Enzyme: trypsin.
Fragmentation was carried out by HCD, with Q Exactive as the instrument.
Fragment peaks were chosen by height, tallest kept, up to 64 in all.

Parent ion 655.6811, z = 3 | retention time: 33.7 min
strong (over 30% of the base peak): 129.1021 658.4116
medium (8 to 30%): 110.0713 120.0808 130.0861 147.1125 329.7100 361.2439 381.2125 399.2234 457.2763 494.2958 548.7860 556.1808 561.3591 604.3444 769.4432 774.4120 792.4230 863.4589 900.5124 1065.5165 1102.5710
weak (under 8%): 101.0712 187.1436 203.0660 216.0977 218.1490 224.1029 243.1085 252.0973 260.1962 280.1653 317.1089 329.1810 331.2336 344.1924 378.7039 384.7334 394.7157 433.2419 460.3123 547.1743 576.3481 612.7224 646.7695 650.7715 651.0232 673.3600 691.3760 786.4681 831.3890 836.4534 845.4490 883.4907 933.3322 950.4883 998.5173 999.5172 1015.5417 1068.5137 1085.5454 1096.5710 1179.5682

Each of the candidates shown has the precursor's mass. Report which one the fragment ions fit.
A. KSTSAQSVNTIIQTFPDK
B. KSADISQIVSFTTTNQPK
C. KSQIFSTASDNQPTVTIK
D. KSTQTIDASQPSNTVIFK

Which one? C, KSQIFSTASDNQPTVTIK. Ion types: b and y; matched: 1 for A, 1 for B, 20 for C and 3 for D.

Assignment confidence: secure
Fragment ions:
ion	m/z
y6	658.4116
y1-H2O	129.1021
y1	147.1125
y3	361.2439
b8	863.4589
b4	457.2763
b10	1065.5165
y1-NH3	130.0861
b5	604.3444
y6(2+)	329.7100
b7	792.4230
b7-H2O	774.4120
imm. F	120.0808
y7-NH3	769.4432
int(PTVT)	399.2234
y5	561.3591
y10	1102.5710
y8	900.5124
y4	460.3123
int(SQI)	329.1810
imm. Q	101.0712
b6	691.3760
b9	950.4883
y2	260.1962
b8-H2O	845.4490
b11	1179.5682
b6-H2O	673.3600
y10-NH3	1085.5454
y9-NH3 M+1	999.5172
int(SQ)	216.0977
y9	1015.5417
int(SDN)	317.1089
int(SD)	203.0660
y8-NH3	883.4907
y9-NH3	998.5173
b3	344.1924
y7-H2O(2+)	384.7334
y7	786.4681
a5	576.3481
int(NQ)	243.1085